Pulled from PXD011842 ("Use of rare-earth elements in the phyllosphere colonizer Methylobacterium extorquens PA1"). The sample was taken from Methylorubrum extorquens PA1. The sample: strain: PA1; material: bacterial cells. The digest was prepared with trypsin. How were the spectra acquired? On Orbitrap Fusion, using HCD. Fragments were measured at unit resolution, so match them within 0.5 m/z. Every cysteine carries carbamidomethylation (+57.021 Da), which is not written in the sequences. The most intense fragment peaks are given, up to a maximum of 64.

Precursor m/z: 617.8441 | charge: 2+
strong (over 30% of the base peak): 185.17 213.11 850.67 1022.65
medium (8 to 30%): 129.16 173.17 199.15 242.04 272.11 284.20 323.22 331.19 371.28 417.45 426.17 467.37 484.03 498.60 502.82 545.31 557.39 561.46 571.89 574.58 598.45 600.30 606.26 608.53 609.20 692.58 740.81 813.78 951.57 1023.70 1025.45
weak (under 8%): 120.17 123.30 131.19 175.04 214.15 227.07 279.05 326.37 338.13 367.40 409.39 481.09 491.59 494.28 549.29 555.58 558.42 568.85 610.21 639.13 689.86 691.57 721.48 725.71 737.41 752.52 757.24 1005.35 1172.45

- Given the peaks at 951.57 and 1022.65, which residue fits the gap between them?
  The match is alanine (A): gap 71.08, residue mass 71.04.

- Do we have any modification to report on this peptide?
  No modifications to list.

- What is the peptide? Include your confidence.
  LVATSAFQLER [confident]

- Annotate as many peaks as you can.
  120.17,F immonium
175.04,y1
185.17,a2
213.11,b2
284.20,b3
367.40,b4-H2O
417.45,y3
426.17,y7^2
545.31,y4
561.46,y10^2
609.20,precursor-H2O^2
692.58,y5
850.67,y7
951.57,y8
1022.65,y9
1023.70,y9 M+1